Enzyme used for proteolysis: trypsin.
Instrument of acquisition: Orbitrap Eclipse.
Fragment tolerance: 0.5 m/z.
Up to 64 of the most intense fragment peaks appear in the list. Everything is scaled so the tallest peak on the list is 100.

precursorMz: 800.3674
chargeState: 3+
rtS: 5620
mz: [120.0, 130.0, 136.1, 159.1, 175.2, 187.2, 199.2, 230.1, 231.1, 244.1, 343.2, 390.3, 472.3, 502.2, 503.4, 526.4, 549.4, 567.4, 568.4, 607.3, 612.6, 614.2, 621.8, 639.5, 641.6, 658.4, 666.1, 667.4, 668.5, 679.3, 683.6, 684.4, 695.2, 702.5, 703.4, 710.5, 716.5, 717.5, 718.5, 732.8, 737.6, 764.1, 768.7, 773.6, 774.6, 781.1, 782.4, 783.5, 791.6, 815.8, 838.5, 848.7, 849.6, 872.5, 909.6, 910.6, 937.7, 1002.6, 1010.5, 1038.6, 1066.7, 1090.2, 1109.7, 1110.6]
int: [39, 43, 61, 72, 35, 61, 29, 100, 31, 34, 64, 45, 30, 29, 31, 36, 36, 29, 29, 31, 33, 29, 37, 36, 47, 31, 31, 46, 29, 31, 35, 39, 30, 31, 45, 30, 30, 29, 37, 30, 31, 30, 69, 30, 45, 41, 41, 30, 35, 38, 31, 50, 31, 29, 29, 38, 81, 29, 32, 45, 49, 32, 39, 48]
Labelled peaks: 390.3 y3 +GWK | 503.4 y4 +I | 703.4 y6 +SL | 774.6 y7 +A | 937.7 y8 +Y | 1066.7 y9 +E | 718.5 b6 | 667.4 b11(2+) | 136.1 immonium Y | 159.1 immonium W
Best candidate: AM(ox)EELQDQEGWEYASLIGWK, 0.90
Modifications: oxidation on M2; Formula: C107H155N25O36S; Calculated monoisotopic mass: 2398.0787 Da; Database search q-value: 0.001